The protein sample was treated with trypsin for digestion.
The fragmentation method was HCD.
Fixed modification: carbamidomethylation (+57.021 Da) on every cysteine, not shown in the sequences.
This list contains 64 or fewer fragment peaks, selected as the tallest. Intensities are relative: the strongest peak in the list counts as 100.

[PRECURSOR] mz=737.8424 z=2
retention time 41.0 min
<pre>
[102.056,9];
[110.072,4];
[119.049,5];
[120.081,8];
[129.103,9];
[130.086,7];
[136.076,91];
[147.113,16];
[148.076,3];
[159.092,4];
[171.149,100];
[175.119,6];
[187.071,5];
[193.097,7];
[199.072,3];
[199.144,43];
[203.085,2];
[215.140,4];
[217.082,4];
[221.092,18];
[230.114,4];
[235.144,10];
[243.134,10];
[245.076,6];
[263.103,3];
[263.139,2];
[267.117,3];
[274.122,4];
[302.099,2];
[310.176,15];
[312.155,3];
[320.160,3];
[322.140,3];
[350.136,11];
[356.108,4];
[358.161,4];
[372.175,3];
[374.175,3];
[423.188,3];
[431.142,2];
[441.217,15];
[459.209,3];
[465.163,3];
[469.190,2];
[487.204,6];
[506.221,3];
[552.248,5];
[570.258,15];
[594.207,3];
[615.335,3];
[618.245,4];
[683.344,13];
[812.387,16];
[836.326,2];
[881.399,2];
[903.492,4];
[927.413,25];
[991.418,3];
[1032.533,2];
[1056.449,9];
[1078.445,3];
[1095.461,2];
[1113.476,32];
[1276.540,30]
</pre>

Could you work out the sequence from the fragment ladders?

Converting the precursor at m/z 737.8424 (2+) to neutral mass gives 1473.670 Da.

y ladder as read from the C-terminus, with water plus a proton (19.018) as the base:
y1 147.113: +128.095 = K
y2 310.176: +163.063 = Y
y3 441.217: +131.041 = M
y4 570.258: +129.041 = E
y5 683.344: +113.086 = L/I
y6 812.387: +129.043 = E
y7 927.413: +115.026 = a mass that would fit D
y8 1056.449: +129.036 = E
y9 1113.476: +57.027 = G
y10 1276.540: +163.064 = Y
Last y ion to MH+: 198.14 = a mass that would fit V + V

Combined: [198.14]YGE[115.026]ELEMYK. These steps give only the mass of each gap. Leu and Ile weigh the same, so both are written L.

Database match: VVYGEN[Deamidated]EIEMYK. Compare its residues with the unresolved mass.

VV accounts for the 198.14 gap (calc. 198.137).
N[Deamidated] accounts for the 115.026 gap (calc. 115.027).
Its calculated mass is 1473.670 Da, and the precursor gives 1473.670.

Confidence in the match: near certain, 99%
Ions assigned: 102.056 Imm-E, 129.103 y1-H2O+, 130.086 y1-NH3+, 136.076 Imm-Y, 147.113 y1+, 171.149 a2+, 187.071 GE internal, 193.097 YG-CO internal, 199.144 b2+, 215.140 EI-CO internal, 217.082 EN[Deamidated]-CO internal, 221.092 YG internal, 235.144 VY-CO internal, 243.134 EI internal, 245.076 EN[Deamidated] internal, 263.139 VY internal, 302.099 GEN[Deamidated] internal, 310.176 y2+, 320.160 VYG internal, 350.136 YGE internal, 358.161 N[Deamidated]EI internal, 372.175 EIE internal, 374.175 IEM internal, 431.142 GEN[Deamidated]E internal, 441.217 y3+, 465.163 YGEN[Deamidated] internal, 487.204 EN[Deamidated]EI internal, 552.248 y4-H2O+, 570.258 y4+, 683.344 y5+, 812.387 y6+, 927.413 y7+, 1056.449 y8+, 1095.461 y9-H2O+, 1113.476 y9+, 1276.540 y10+